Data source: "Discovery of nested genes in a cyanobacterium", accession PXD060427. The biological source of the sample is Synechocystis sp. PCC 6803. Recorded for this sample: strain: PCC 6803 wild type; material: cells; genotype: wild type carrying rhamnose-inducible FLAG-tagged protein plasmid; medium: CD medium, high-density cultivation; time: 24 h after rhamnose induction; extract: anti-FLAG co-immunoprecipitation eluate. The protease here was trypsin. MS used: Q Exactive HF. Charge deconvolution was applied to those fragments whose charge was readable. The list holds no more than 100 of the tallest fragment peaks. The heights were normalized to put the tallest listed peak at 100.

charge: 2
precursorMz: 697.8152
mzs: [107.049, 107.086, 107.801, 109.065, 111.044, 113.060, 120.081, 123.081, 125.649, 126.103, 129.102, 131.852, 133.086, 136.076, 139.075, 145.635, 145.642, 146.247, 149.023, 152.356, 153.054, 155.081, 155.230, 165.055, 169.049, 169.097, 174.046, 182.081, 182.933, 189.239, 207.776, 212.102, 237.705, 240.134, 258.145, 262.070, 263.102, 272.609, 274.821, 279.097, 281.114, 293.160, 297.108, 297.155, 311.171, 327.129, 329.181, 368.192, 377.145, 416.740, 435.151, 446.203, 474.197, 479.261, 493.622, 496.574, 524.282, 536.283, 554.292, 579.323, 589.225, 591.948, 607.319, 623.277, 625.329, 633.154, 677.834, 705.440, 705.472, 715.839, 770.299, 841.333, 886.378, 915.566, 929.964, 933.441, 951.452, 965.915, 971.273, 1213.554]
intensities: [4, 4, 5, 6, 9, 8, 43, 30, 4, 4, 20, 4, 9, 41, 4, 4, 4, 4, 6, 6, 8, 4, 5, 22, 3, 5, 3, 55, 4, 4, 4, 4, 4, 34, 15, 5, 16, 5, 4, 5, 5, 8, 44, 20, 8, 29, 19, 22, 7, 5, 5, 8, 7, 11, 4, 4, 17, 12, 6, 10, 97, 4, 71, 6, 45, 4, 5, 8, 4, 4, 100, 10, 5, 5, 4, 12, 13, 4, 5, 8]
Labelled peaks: 182.081 = y1 +Y, 297.108 = y2 +D, 770.299 = y7, 841.333 = y8 +A, 258.145 = b2 +EK, 329.181 = b3 +A, 554.292 = b6 +PAG, 625.329 = b7 +A, 951.452 = b11, 1213.554 = b13 +FD, 279.097 = y2-H2O, 240.134 = b2-H2O, 311.171 = b3-H2O, 479.261 = b5-H2O, 536.283 = b6-H2O, 607.319 = b7-H2O, 933.441 = b11-H2O, 155.081 = int PG, 169.097 = int AP, 212.102 = int PGG, 263.102 = int DF, 297.155 = int APAG, 327.129 = int PGGD, 377.145 = int GGDF, 435.151 = int GDFD, 474.197 = int PGGDF, 589.225 = int PGGDFD, 120.081 = F immonium, 136.076 = Y immonium
Best candidate: EKAPAGAPGGDFDY
Posterior probability: 0.99
Modified residues: none; Elemental formula: C62H87N15O22; Mass error: +0.6 ppm; Explained intensity: 68%; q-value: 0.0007; Measured neutral mass: 1393.616 Da; Residues whose order the peaks leave open: E1-K2, P4-G6, P8-D11